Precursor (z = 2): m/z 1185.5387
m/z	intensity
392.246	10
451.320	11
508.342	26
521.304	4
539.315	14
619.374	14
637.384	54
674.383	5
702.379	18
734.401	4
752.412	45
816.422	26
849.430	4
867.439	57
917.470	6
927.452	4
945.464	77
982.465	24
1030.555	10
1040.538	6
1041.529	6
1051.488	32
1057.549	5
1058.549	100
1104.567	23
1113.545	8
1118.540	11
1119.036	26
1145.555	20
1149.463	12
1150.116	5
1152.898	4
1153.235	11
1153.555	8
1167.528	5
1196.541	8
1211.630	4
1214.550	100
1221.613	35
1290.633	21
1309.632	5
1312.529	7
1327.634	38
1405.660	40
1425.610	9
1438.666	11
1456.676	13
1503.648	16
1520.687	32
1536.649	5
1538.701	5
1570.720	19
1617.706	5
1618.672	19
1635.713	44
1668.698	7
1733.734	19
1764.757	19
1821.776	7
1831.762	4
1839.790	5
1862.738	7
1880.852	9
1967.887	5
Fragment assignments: 451.320 y1, 508.342 y2, 637.384 y3, 752.412 y4, 867.439 y5, 982.465 y6, 1149.463 y7, 1312.529 y8, 1425.610 y9, 1668.698 y11, 1831.762 y12, 392.246 b1, 539.315 b2, 702.379 b3, 816.422 b4, 945.464 b5, 1058.549 b6, 1221.613 b7, 1503.648 b9, 1618.672 b10, 1862.738 b12, 619.374 y3-18, 734.401 y4-18, 849.430 y5-18, 1051.488 y7-98, 1214.550 y8-98, 1327.634 y9-98, 1456.676 y10-98, 1536.649 y10-18, 1570.720 y11-98, 1880.852 y13-98, 521.304 b2-18, 927.452 b5-18, 1040.538 b6-18, 1041.529 b6-17, 1290.633 b8-98, 1405.660 b9-98, 1520.687 b10-98, 1635.713 b11-98, 1764.757 b12-98, 1821.776 b13-98, 674.383 a3, 917.470 a5, 1030.555 a6
Peptide call: (+304.21)-SFYNEIYS(+79.97)DDDEGK(+304.21), probability 0.99
Modifications: a TMTpro tag on the N-terminus, phosphorylation on S8 and a TMTpro tag on K14; Bond coverage: 13 of 13; From protein: DNA endonuclease activator Ctp1 C-terminal domain-containing protein (PF3D7_1031300, Q8IJ92); Location: 711-724; Taxon: Plasmodium falciparum; Precursor neutral mass: 2369.063 Da; Residues the ladder does not order: none

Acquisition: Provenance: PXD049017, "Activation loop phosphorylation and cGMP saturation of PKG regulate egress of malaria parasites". Taxonomy: Plasmodium falciparum 3D7. Recorded for this sample: strain: 3D7; material: schizonts; treatment: compound 2 for 2 h then washout for 15 min; extract: phosphopeptides (SMOAC TiO2 and Fe-NTA), high pH reversed-phase fraction; tmt mix: PKG-GFP control, pkg T695A and pkg T695E lines (rapamycin treated), 3 biological x 2 technical replicates; fraction: 4. The protein sample was treated with trypsin for digestion. How were the spectra acquired? On Orbitrap Eclipse, using CID.